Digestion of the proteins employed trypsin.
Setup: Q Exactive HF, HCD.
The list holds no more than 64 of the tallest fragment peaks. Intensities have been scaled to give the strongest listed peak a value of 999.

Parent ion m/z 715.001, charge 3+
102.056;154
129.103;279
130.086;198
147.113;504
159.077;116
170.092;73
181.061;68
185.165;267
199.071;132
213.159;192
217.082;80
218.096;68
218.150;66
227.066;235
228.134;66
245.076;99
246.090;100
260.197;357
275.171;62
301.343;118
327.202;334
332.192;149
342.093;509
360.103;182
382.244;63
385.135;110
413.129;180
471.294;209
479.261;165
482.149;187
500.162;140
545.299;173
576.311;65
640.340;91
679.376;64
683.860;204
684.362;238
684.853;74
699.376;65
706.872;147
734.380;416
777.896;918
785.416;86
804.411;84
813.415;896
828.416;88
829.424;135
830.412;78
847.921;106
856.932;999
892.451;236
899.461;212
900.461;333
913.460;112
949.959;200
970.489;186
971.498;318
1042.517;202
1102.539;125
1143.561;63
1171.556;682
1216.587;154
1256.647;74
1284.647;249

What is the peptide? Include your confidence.
EDDASASTSQSSRAASIFGGAK - very strong

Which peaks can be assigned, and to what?
- 102.056: a1
- 129.103: y1-H2O
- 130.086: y1-NH3
- 147.113: y1
- 159.077: int. AS
- 217.082: a2
- 218.150: y2
- 227.066: b2-H2O
- 245.076: b2
- 275.171: y3
- 332.192: y4
- 342.093: b3-H2O
- 360.103: b3
- 413.129: b4-H2O
- 479.261: y5
- 500.162: b5-H2O
- 576.311: y12++
- 640.340: y13++
- 679.376: y7
- 683.860: y14++
- 684.362: y14++ isotope
- 734.380: y15++
- 777.896: y16++
- 813.415: y17++
- 847.921: y18-H2O++
- 856.932: y18++
- 892.451: y19++
- 949.959: y20++

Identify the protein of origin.
Eukaryotic translation initiation factor 4B (Eif4b, Q8BGD9), residues 344 to 365.

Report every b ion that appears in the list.
b2 and b3.

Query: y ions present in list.
y1, y2, y3, y4, y5, y7, y12, y13, y14, y15, y16, y17, y18, y19 and y20.

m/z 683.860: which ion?
Peak m/z 683.860 -> y14++: the last 14 residues (SQSSRAASIFGGAK), charge 2+.